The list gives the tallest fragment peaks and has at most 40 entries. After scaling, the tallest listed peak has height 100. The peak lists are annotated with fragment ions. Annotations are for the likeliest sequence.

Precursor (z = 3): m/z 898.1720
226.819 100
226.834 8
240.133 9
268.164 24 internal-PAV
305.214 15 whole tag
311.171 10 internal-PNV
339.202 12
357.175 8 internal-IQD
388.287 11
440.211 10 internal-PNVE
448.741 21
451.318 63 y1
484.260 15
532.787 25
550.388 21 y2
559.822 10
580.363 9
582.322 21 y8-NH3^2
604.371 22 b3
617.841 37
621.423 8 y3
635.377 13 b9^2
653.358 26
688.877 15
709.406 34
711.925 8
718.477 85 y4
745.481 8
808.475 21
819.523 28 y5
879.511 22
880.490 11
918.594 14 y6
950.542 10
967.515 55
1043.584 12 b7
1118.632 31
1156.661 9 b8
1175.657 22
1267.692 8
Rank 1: GNK[+304.2071]PNVELIQDMMVTPAVK[+304.2071]
Est. probability: 99%
Elemental formula: C106[13C]14H204N26[15N]4O34S2
Precursor error: -0.3 ppm
Share of listed intensity explained: 41%
Cleavages seen: 10 of 18
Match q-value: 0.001
From protein: Cytochrome c domain-containing protein (Bd1611, Q6MML6)
Residues: 28-46
Protein's organism: Bdellovibrio bacteriovorus
Order taken from the database: G1-K3, P4-E7, Q10-M13

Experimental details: Digestion enzyme: trypsin. MS instrument: Orbitrap Fusion Lumos.